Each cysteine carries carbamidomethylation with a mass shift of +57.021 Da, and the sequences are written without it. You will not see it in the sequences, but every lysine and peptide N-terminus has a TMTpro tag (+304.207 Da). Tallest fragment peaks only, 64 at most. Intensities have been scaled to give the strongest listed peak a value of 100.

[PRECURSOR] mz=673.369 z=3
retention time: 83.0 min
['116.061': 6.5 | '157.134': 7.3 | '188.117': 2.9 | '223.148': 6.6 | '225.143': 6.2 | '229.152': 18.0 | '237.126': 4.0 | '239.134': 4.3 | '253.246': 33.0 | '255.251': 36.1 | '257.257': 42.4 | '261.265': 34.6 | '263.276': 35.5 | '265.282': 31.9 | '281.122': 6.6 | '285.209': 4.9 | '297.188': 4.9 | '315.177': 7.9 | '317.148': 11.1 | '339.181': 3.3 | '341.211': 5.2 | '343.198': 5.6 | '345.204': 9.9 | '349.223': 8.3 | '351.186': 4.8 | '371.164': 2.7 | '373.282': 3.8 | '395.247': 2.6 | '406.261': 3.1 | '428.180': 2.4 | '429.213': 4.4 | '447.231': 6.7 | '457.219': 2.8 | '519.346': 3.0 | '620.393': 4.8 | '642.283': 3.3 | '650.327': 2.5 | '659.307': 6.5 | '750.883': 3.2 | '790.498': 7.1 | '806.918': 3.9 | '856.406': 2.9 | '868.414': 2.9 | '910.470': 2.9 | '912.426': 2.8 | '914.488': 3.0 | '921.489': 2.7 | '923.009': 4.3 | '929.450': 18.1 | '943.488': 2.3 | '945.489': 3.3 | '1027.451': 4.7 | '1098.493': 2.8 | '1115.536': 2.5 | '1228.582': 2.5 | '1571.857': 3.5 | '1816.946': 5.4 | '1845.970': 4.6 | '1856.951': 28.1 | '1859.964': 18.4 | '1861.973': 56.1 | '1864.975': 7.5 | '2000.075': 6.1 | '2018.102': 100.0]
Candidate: TITVALADGGRPDNTGR (prob. 90%)
Elemental formula: C78[13C]7H145N25[15N]2O29; Matched intensity: 27%; Cleavages seen: 9 of 16; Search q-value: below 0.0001; Source protein: Alanine--tRNA ligase (Aars1, G3IG23); Species: Cricetulus griseus; Residues the ladder does not order: A7-D8, G9-R11, P12-D13, N14-R17
What each peak is:
447.231 y4
659.307 y6
929.450 y9
1115.536 y11
1228.582 y12
650.327 y13(2+)
806.918 y16(2+)
406.261 b1
519.346 b2
620.393 b3
790.498 b5
1571.857 b13
315.177 y3-H2O
429.213 y4-H2O
642.283 y6-NH3
912.426 y9-NH3
1027.451 y10-NH3
1098.493 y11-NH3
2018.102 parent

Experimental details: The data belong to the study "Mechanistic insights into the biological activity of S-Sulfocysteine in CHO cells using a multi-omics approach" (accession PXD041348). Species sampled: Cricetulus griseus. Protease: trypsin. The instrument in this experiment was timsTOF Pro.